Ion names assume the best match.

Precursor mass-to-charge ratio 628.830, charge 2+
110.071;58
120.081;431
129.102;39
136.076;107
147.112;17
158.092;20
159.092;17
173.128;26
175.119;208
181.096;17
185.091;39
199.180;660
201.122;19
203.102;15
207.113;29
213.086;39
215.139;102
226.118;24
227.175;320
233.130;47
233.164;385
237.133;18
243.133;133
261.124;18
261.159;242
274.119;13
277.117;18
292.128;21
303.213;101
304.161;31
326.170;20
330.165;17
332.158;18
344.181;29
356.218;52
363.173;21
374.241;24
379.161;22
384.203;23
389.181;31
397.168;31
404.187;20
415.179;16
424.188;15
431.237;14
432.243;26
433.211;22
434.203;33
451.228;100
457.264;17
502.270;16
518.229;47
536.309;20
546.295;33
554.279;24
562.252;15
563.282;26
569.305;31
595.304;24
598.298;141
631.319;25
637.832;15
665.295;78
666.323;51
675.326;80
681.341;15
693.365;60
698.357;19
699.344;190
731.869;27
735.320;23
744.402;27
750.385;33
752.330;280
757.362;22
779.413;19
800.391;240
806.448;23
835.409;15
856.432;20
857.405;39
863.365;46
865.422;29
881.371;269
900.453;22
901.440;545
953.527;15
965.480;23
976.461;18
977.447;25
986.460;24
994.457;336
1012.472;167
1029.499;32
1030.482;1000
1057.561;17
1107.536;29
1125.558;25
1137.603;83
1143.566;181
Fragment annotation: {"F immonium": 120.081, "y1-NH3": 158.092, "y1": 175.119, "TT-H2O internal": 185.091, "a2": 199.180, "TT internal": 203.102, "LE-CO internal": 215.139, "b2": 227.175, "LE internal": 243.133, "FQ[+0.9840] internal": 277.117, "y2": 304.161, "LET-H2O internal": 326.170, "LET internal": 344.181, "b3": 356.218, "FFQ[+0.9840] internal": 424.188, "y3-NH3": 434.203, "y3": 451.228, "b4": 457.264, "y9-H2O^2": 563.282, "y4": 598.298, "y5": 699.344, "y6": 800.391, "y7": 901.440, "y8-H2O": 1012.472, "y8": 1030.482, "y9-H2O": 1125.558, "y9": 1143.566}
Possible peptides:
- ILETTTFFQ[+0.9840]R [near certain, 99%]
Monoisotopic mass: 1255.6449 Da
Bond coverage: 9 of 9
From protein: UDP-glucose:glycoprotein glucosyltransferase 1 (UGGT1, Q9NYU2)
Residues: 659-668
Order not shown by the fragments: none

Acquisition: The analysed material came from Homo sapiens. Proteins were digested with trypsin. Precursors were fragmented using HCD.